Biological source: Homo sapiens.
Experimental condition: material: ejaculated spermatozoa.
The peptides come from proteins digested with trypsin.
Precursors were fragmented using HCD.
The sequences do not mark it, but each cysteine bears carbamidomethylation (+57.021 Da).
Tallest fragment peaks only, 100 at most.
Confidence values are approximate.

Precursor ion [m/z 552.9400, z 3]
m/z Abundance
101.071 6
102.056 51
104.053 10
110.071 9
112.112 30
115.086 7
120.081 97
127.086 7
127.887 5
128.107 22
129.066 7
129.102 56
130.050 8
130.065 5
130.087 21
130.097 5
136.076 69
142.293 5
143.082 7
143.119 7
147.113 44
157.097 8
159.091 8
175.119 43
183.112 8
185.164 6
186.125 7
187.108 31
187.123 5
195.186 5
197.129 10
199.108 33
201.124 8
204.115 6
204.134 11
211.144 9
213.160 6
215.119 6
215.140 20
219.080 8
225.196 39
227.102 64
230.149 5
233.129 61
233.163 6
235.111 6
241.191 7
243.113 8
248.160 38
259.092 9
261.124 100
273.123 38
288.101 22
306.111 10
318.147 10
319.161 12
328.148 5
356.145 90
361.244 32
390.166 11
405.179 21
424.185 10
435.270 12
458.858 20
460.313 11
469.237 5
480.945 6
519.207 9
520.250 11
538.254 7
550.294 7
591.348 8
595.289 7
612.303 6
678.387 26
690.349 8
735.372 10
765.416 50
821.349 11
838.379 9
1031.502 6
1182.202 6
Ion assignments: immonium E 102.056, immonium M 104.053, immonium F 120.081, y1-H2O 129.102, y1-NH3 130.087, immonium Y 136.076, y1 147.113, y2-H2O 230.149, a2 233.129, b2-H2O 243.113, y2 248.160, b2 261.124, int(SSM-H2O) 288.101, int(SSM) 306.111, int(SMV) 318.147, int(PEE) 356.145, y3 361.244, int(YPE) 390.166, int(SSMV) 405.179, b3 424.185, y4 460.313, int(YPEE) 519.207, y5 591.348, y6 678.387, y12-NH3 2+ 690.349, y7 765.416
Best candidate: [+42.0106]-AFYPEEISSMVLTK, 90%
PTMs: acetylation on the N-terminus
Chemical formula: C76H117N15O24S
Calculated mass: 1655.8117 Da
Error: -8.1 ppm
Share of listed intensity explained: 56%
Residues whose order the peaks leave open: A1-F2, P4-I7